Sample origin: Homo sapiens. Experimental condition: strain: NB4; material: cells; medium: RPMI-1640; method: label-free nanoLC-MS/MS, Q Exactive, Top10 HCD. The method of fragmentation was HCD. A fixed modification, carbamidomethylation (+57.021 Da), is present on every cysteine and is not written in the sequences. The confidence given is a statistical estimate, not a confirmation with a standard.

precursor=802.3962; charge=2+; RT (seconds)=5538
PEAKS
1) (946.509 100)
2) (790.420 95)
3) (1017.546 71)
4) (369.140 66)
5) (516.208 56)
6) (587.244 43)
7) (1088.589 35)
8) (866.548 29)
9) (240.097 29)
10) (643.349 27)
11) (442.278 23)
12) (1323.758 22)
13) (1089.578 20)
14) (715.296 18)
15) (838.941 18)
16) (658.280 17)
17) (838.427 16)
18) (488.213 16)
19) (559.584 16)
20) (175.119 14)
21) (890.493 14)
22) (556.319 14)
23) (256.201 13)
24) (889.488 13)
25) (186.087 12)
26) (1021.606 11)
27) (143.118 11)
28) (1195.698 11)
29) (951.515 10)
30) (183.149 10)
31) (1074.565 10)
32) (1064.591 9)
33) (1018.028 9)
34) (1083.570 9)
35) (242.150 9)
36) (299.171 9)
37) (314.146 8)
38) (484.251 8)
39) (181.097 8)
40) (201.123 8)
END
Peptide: [Gln->pyro-Glu]-QQEFAAGVFSNPAVR (prob. 99%)
Chemical formula: C72H106N20O22; Calculated monoisotopic mass: 1602.7791 Da; Protein's organism: Homo sapiens; Order not fixed by the main ion series: Q1-Q2, P12-V14
Ions assigned: y9 at 946.509; y7 at 790.420; y10 at 1017.546; b3 at 369.140; b4 at 516.208; b5 at 587.244; y11 at 1088.589; b2 at 240.097; y6 at 643.349; y4 at 442.278; b6 at 658.280; a4 at 488.213; y1 at 175.119; y8 M+1 at 890.493; y5 at 556.319; y8 at 889.488; AAGV internal at 299.171